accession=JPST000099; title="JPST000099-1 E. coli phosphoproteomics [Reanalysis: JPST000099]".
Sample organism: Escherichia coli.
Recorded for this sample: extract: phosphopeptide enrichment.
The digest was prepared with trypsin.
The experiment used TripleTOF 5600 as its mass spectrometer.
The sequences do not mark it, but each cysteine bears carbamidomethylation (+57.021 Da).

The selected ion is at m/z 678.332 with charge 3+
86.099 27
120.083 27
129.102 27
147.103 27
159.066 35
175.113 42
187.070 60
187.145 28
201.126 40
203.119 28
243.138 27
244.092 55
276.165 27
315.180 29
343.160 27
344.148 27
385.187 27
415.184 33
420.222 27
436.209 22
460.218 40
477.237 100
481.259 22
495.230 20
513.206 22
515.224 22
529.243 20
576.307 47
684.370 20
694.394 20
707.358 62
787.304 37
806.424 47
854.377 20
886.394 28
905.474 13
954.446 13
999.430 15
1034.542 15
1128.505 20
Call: DAGVEADEVLEVVMVGGSTR
Confidence: 0.99
Alternative assignments: nothing close
Intensity explained: 53%; Bond coverage: 13 of 19; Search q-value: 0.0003; Taxon: Escherichia coli
Fragment ions:
86.099 27 L/I immonium
120.083 27 ?
129.102 27 ?
147.103 27 ?
159.066 35 ?
175.113 42 ?
187.070 60 b2
187.145 28 ?
201.126 40 ?
203.119 28 ?
243.138 27 ?
244.092 55 b3
276.165 27 y2
315.180 29 ?
343.160 27 b4
344.148 27 ?
385.187 27 ?
415.184 33 VEAD internal
420.222 27 y4
436.209 22 ?
460.218 40 y5-NH3
477.237 100 y5
481.259 22 ?
495.230 20 ?
513.206 22 ?
515.224 22 ?
529.243 20 ?
576.307 47 y6
684.370 20 ?
694.394 20 ?
707.358 62 y7
787.304 37 b8
806.424 47 y8
854.377 20 ?
886.394 28 b9
905.474 13 y9
954.446 13 ?
999.430 15 ?
1034.542 15 y10
1128.505 20 b11